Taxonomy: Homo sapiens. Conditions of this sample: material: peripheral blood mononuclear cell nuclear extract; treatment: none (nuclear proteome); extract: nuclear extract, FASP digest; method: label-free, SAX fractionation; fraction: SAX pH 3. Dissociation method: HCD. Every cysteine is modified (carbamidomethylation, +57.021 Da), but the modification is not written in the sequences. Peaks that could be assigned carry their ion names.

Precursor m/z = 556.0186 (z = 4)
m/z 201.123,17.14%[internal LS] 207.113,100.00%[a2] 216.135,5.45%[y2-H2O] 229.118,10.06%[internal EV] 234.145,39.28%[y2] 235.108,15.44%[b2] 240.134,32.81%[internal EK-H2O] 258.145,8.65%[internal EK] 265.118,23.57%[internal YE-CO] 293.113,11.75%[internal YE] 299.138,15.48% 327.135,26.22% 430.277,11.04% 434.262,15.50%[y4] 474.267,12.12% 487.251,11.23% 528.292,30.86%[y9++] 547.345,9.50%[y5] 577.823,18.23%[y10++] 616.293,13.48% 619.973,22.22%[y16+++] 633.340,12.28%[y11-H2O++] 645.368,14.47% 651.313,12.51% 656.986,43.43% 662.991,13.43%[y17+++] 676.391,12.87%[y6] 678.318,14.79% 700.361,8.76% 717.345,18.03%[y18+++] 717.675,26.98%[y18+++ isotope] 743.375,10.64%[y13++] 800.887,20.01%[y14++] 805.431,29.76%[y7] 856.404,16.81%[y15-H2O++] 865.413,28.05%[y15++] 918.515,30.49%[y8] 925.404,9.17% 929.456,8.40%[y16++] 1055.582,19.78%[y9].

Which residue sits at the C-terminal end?
Lysine, K.

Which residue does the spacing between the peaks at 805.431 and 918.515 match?
A residue mass of 113.084, that of leucine or isoleucine (L/I), matches the observed gap of 113.084.

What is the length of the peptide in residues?
Its length is 19 residues.

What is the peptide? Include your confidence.
1) AYEKEDSDEVHLEELSLSK [99%]

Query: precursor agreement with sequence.
That is an error of +0.9 ppm, since the calculated m/z is 556.0181.